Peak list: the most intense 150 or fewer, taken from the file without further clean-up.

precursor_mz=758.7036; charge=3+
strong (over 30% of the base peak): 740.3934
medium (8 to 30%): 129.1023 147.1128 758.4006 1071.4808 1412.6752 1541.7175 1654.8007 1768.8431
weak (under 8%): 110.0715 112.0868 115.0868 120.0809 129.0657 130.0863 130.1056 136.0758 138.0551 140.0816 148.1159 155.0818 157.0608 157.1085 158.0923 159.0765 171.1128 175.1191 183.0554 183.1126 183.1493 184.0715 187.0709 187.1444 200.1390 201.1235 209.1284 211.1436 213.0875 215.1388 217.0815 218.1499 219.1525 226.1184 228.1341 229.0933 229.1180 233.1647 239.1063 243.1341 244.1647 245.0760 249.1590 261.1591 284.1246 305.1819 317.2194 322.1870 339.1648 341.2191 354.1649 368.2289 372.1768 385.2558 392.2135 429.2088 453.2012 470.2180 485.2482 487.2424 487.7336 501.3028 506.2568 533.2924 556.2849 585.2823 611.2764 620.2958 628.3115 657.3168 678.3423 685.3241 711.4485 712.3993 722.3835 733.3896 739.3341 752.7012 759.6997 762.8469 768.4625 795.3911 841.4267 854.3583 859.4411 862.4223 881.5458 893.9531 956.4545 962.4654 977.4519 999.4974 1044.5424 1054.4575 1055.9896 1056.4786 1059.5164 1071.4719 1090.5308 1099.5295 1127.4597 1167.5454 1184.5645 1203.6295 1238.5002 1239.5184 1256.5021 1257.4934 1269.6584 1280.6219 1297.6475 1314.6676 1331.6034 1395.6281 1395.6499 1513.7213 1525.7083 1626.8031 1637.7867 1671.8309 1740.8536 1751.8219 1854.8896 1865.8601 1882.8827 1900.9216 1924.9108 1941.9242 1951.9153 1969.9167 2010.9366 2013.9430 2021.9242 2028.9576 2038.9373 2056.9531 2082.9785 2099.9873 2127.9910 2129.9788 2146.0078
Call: RQAEAERDDLLDELNNSSAK
Conf.: 0.99
Mods: none | Chemical formula: C91H152N30O38 | Theoretical neutral mass: 2273.0884 Da | Mass error: +0.3 ppm | Intensity explained: 49% | Bond coverage: 16 of 19 | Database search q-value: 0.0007 | Order not fixed by the main ion series: R1-E4
Labelled peaks: 147.1128 y1, 218.1499 y2, 305.1819 y3, 392.2135 y4, 506.2568 y5, 620.2958 y6, 733.3896 y7, 862.4223 y8, 977.4519 y9, 1090.5308 y10, 1203.6295 y11, 795.3911 y14++, 485.2482 b4, 556.2849 b5, 685.3241 b6, 841.4267 b7, 956.4545 b8, 1071.4808 b9, 1184.5645 b10, 1297.6475 b11, 1412.6752 b12, 1541.7175 b13, 1654.8007 b14, 1768.8431 b15, 1882.8827 b16, 1969.9167 b17, 2056.9531 b18, 2127.9910 b19, 129.1023 y1-H2O, 130.0863 y1-NH3, 200.1390 y2-H2O, 201.1235 y2-NH3, 2099.9873 y19-H2O, 470.2180 b8-NH3++, 1054.4575 b9-NH3, 1167.5454 b10-NH3, 1280.6219 b11-NH3, 1395.6499 b12-NH3, 762.8469 b13-NH3++, 1637.7867 b14-NH3, 1751.8219 b15-NH3, 1865.8601 b16-NH3, 1951.9153 b17-H2O, 2038.9373 b18-H2O, 1055.9896 b19-NH3++, 1269.6584 a11, 1513.7213 a13, 1626.8031 a14, 1740.8536 a15, 1854.8896 a16, 1941.9242 a17, 2028.9576 a18, 752.7012 parent-H2O+++, 159.0765 SA internal, 215.1388 EL-CO internal, 217.0815 DE-CO internal, 228.1341 LN internal, 229.0933 NN internal, 229.1180 DL internal, 243.1341 EL internal, 245.0760 DE internal, 429.2088 LNNS internal, 112.0868 imm. R-NH3, 130.1056 y1-H2O isotope, 148.1159 y1 isotope, 219.1525 y2 isotope

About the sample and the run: The study's record names Spodoptera frugiperda and Trichoplusia ni. Sample conditions: strain: Sf21; material: cells; extract: tryptic peptides, high pH reversed-phase prefractionated; method: MaxQuant Andromeda peak list, HCD FTMS. Digestion protease: trypsin. Fragments with a clear isotope pattern were recalculated as singly charged ions.